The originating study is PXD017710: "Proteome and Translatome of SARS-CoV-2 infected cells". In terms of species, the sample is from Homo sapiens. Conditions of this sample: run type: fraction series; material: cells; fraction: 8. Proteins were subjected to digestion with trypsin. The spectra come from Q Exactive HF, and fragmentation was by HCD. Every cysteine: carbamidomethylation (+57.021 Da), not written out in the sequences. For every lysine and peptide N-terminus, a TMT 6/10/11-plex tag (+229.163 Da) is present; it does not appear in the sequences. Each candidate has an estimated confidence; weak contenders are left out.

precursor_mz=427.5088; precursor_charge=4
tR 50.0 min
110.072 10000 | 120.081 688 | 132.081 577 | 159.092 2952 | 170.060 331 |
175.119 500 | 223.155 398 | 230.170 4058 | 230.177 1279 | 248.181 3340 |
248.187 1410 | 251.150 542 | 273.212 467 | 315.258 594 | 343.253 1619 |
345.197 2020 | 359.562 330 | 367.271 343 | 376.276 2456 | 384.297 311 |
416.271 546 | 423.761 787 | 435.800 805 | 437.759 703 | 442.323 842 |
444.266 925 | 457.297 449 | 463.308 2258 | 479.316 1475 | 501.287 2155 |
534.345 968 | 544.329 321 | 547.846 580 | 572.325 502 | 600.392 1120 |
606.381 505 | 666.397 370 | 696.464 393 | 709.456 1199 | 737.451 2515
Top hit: LVTGHHLWASK
Estimated confidence: 99%
Modified residues: only the fixed ones
Chemical formula: C74[13C]8H129N19[15N]2O18
Monoisotopic mass: 1706.0034 Da
Explained intensity: 60%
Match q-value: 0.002
Taxon: Homo sapiens
Measured neutral mass: 1706.006 Da
Peaks accounted for: 110.072 is imm H; 230.170 is intact tag; 159.092 is imm W; 737.451 is b5; 376.276 is y1; 463.308 is y2; 343.253 is b1; 709.456 is a5; 600.392 is b4; 534.345 is y3; 442.323 is b2; 437.759 is b6^2; 315.258 is a1; 251.150 is int HL; 223.155 is y2-H2O^2